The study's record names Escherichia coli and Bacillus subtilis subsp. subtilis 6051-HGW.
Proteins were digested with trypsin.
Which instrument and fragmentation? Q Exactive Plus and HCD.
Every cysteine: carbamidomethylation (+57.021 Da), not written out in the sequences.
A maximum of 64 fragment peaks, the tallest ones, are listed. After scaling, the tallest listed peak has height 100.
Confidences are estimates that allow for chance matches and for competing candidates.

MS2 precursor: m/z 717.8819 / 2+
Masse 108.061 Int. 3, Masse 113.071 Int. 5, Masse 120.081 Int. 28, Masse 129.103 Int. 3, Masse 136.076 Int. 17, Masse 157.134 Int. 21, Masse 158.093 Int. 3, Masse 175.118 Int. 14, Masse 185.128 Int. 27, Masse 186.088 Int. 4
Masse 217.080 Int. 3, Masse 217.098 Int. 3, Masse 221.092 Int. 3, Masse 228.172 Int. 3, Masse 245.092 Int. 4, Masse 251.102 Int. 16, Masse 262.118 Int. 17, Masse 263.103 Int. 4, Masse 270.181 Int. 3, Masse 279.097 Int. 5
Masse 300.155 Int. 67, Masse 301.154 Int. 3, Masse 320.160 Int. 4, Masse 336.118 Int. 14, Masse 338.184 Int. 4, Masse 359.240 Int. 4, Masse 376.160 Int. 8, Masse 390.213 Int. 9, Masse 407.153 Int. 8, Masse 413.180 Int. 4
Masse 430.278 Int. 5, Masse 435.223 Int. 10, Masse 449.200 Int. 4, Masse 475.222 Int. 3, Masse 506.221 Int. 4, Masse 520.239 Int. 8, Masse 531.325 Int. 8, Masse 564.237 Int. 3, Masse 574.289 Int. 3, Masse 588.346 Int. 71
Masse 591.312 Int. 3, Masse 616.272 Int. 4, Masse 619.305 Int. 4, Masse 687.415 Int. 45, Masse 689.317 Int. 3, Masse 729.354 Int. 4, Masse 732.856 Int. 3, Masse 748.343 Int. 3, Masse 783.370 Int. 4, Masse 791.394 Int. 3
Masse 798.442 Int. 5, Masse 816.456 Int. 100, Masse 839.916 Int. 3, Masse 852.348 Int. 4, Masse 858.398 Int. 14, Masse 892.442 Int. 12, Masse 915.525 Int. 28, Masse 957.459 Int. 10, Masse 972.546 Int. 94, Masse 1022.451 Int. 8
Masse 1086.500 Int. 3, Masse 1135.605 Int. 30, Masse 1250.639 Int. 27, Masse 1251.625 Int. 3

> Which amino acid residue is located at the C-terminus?
That is arginine (R).

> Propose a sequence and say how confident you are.
LADYGVEVGTAALR [secure]

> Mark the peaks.
175.118 = y1 +R; 359.240 = y3 +AL; 430.278 = y4 +A; 531.325 = y5 +T; 588.346 = y6 +G; 687.415 = y7 +V; 816.456 = y8 +E; 915.525 = y9 +V; 972.546 = y10 +G; 1135.605 = y11 +Y; 1250.639 = y12 +D; 185.128 = b2 +LA; 300.155 = b3 +D; 520.239 = b5 +YG; 619.305 = b6 +V; 748.343 = b7 +E; 158.093 = y1-NH3; 798.442 = y8-H2O; 157.134 = a2; 591.312 = a6; 221.092 = internal YG; 251.102 = internal DY-CO; 279.097 = internal DY; 320.160 = internal YGV; 336.118 = internal DYG; 407.153 = internal ADYG; 449.200 = internal YGVE; 136.076 = Imm-Y

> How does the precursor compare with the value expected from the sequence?
-1.5 ppm, based on a calculated m/z of 717.8830.

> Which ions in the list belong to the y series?
y1, y3, y4, y5, y6, y7, y8, y9, y10, y11 and y12.

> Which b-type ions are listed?
b2, b3, b5, b6 and b7.